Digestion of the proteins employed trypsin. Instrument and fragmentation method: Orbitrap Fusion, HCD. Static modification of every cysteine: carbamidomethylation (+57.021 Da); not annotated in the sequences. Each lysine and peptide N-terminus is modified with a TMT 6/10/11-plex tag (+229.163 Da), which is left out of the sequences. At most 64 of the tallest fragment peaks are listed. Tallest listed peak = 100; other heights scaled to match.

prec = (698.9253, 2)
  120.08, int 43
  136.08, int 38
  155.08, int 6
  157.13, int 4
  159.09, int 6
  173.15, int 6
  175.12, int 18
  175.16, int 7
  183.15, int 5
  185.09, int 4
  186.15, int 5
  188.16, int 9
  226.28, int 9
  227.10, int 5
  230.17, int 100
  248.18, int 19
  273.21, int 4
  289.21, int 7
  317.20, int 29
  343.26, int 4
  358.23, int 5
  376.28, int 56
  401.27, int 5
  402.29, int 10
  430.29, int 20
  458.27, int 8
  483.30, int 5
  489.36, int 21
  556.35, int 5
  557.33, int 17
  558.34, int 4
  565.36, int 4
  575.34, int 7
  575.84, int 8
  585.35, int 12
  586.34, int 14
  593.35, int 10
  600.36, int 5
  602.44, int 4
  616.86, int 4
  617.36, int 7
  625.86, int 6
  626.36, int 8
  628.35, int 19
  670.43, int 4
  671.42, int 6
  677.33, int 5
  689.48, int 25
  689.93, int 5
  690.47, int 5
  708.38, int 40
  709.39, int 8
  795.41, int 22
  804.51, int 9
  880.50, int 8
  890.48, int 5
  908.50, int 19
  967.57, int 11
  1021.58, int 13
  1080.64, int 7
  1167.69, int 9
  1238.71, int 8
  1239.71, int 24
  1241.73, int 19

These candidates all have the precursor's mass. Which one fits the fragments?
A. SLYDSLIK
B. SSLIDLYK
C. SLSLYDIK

Candidate A: SLYDSLIK. b and y ions matched: 14 for A, 4 for B and 8 for C.

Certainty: 99%
Fragment assignments: 376.28 = y1 | 489.36 = y2 | 602.44 = y3 | 689.48 = y4 | 804.51 = y5 | 967.57 = y6 | 1080.64 = y7 | 317.20 = b1 | 430.29 = b2 | 593.35 = b3 | 708.38 = b4 | 795.41 = b5 | 908.50 = b6 | 1021.58 = b7 | 575.34 = b3-H2O | 890.48 = b6-H2O | 289.21 = a1 | 402.29 = a2 | 565.36 = a3 | 880.50 = a6 | 689.93 = precursor-H2O 2+ | 136.08 = immonium Y | 230.17 = cleaved tag